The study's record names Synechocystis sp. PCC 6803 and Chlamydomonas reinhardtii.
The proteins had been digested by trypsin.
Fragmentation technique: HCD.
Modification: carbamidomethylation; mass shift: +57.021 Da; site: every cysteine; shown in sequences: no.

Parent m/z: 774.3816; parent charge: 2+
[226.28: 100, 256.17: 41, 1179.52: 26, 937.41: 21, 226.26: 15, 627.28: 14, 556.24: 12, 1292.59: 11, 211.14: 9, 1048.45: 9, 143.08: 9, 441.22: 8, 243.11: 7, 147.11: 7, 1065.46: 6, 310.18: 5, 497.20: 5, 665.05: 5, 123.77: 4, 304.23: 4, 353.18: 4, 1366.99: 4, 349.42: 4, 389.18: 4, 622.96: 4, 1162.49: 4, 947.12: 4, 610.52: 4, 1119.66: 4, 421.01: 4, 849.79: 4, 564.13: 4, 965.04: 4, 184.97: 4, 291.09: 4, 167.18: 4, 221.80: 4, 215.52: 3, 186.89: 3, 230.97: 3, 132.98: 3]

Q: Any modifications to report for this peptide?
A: No, nothing to report.

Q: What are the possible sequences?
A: AALLNQYFADMYK, probability 99%

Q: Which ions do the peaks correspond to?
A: 143.08 -> b2 | 147.11 -> y1 | 243.11 -> internal NQ | 256.17 -> b3 | 310.18 -> y2 | 441.22 -> y3 | 497.20 -> internal YFAD | 556.24 -> y4 | 627.28 -> y5 | 937.41 -> y7 | 1048.45 -> y8-NH3 | 1065.46 -> y8 | 1162.49 -> y9-NH3 | 1179.52 -> y9 | 1292.59 -> y10

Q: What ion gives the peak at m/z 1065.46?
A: m/z 1065.46: y8, the last 8 residues (QYFADMYK), charge 1+.

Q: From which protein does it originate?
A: glutamate--tRNA ligase (CHLRE_11g467547v5, A8JF35, Chlamydomonas reinhardtii), residues 253 to 265.